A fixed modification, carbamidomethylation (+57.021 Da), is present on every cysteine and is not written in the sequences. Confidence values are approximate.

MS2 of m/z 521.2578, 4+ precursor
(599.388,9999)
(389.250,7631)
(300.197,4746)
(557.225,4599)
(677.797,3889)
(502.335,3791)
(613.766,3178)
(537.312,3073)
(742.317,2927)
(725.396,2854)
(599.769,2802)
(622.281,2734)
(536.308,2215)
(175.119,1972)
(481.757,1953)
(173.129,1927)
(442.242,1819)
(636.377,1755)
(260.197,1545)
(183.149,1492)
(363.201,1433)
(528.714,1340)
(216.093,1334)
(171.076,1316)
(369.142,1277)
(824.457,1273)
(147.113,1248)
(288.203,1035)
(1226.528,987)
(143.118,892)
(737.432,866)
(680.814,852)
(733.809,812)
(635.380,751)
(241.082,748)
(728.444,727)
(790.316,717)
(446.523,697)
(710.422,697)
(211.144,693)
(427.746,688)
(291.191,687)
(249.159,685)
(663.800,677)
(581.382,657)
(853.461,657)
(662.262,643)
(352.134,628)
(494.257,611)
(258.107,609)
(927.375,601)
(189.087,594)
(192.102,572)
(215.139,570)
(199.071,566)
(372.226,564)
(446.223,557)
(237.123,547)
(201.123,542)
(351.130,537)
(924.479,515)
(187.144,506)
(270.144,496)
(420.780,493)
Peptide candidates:
1. YTCHVQ[Deamidated]HEGLQEPLTLR (medium, 70%)
Precursor neutral mass: 2081.002 Da
Interpreted peaks:
599.39 y5
389.25 y3
300.20 y5²⁺
557.23 b9²⁺
677.80 b11²⁺
502.34 y4
613.77 b10²⁺
742.32 b12²⁺
175.12 y1
183.15 int(PL-CO)
528.71 b8²⁺
288.20 y2
1226.53 b10
733.81 b12-NH3²⁺
790.32 b6
710.42 y6-H2O
211.14 int(PL)
291.19 y5-H2O²⁺
581.38 y5-H2O
258.11 int(QE)
927.38 b7
215.14 int(LT)
372.23 y3-NH3
237.12 a2
187.14 int(LT-CO)

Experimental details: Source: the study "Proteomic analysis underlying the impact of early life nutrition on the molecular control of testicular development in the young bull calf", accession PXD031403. Sample from Bos taurus. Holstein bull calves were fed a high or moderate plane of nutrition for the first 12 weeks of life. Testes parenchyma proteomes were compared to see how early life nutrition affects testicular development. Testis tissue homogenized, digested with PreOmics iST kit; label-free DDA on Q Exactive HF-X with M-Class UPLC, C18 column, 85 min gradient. Recorded for this sample: material: testes parenchyma. Enzyme: trypsin. Fragment ions were generated by HCD.